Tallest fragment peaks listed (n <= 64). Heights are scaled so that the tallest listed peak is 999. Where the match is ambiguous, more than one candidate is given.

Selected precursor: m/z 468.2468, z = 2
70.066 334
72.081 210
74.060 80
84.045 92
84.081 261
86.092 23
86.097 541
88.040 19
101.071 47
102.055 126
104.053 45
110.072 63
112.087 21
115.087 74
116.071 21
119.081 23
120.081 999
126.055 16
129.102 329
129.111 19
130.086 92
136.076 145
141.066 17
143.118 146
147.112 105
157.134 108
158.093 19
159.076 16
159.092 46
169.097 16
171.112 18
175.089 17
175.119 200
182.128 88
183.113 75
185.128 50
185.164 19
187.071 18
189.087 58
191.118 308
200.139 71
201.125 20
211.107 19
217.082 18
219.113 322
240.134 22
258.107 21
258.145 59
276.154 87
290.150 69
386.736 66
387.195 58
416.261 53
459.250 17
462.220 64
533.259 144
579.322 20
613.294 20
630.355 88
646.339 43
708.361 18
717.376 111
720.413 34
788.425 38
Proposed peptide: FAAIAGEEK [0.99]
Precursor mass error: +3.3 ppm
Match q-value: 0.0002
Organism: Phaeocystis antarctica
Precursor neutral mass: 934.479 Da
Order taken from the database: G6-E7
Fragment annotation:
mz,ion
147.112,y1
276.154,y2
462.220,y4
533.259,y5
646.339,y6
717.376,y7
788.425,y8
219.113,b2
290.150,b3
129.102,y1-18
130.086,y1-17
258.145,y2-18
191.118,a2
157.134,int(AI-28)
159.076,int(GE-28)
185.128,int(AI)
187.071,int(GE)
258.107,int(AGE)
84.045,imm(E-18)
84.081,imm(K-17)
86.097,imm(L/I)
102.055,imm(E)
120.081,imm(F)

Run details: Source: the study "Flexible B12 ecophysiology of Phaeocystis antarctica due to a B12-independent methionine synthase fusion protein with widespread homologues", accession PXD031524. Origin (species): Phaeocystis antarctica. The protease used was trypsin. Spectrometer: Q Exactive.